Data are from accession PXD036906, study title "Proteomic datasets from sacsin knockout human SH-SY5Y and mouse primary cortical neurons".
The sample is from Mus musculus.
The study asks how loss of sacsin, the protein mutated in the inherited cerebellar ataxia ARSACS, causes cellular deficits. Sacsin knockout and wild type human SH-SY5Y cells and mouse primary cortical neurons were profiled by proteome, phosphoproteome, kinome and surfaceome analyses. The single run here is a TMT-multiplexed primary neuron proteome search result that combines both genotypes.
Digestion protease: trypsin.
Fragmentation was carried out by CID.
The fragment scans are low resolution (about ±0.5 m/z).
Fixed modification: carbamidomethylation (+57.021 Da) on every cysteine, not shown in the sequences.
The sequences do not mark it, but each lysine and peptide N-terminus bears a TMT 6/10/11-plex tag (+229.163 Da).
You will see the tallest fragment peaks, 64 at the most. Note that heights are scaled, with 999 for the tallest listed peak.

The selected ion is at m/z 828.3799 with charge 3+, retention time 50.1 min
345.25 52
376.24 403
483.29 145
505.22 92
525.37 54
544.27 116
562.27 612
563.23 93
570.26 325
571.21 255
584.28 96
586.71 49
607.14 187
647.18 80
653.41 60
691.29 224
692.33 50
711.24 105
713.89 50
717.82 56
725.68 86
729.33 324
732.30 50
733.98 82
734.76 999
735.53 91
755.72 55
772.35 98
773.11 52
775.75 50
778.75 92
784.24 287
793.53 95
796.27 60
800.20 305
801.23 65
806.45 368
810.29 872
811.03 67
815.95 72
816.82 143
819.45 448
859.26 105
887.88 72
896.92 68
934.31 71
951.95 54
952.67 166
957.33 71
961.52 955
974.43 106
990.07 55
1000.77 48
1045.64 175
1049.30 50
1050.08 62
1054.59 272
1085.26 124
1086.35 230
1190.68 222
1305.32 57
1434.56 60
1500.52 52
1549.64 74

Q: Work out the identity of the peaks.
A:
y1	376.24
b3	483.29
y2	505.22
y7++	525.37
y3-H2O	544.27
y3	562.27
y3 isotope	563.23
b4	584.28
b10-H2O++	586.71
y9++	647.18
y4	691.29
y4 isotope	692.33
b12++	717.82
b6	772.35
b13++	775.75
y5	819.45
b15-H2O++	887.88
b15++	896.92
y6	934.31
b16++	961.52
b8	974.43
b17++	990.07
y16++	1000.77
b18-H2O++	1045.64
b18++	1054.59
b10	1190.68
b12	1434.56
b13	1549.64

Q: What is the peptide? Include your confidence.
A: PGVTSTSDSEDEDDQEGEK, probability 99%

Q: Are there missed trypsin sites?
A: No site was missed.